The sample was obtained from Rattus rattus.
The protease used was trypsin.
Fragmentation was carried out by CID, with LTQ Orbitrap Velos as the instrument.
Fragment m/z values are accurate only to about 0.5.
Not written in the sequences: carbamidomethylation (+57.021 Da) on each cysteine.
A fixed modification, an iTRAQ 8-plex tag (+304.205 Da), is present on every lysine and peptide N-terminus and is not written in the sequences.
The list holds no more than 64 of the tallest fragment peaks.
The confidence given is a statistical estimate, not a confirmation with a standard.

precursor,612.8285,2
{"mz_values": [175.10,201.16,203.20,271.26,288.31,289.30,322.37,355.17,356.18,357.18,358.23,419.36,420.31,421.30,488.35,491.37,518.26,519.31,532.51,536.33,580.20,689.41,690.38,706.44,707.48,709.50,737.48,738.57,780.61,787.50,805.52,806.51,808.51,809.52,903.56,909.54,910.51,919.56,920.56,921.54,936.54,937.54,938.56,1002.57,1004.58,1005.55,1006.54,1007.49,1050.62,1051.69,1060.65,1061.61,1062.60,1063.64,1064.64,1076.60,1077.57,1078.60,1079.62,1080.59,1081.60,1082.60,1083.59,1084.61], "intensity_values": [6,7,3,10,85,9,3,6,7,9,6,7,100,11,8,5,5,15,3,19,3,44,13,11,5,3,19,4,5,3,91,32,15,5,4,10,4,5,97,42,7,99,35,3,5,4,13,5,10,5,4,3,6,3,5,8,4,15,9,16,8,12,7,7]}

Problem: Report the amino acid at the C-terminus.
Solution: R, arginine.

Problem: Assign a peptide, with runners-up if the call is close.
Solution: DVW(diox)AELR, probability 0.90

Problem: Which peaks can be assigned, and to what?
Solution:
175.10  y1+
271.26  y2-NH3+
288.31  y2+
420.31  b1+
421.30  b1+ iso1
488.35  y4+
491.37  a2+
519.31  b2+
689.41  y5-NH3+
690.38  y5-NH3+ iso1
706.44  y5+
707.48  y5+ iso1
709.50  a3+
737.48  b3+
738.57  b3+ iso1
787.50  y6-H2O+
805.52  y6+
806.51  y6+ iso1
808.51  b4+
809.52  b4+ iso1
909.54  a5+
919.56  b5-H2O+
937.54  b5+
938.56  b5+ iso1
1050.62  b6+
1051.69  b6+ iso1

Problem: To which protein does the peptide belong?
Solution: Carnitine O-palmitoyltransferase 2, mitochondrial (Cpt2, P18886, Rattus norvegicus), residues 297 to 303.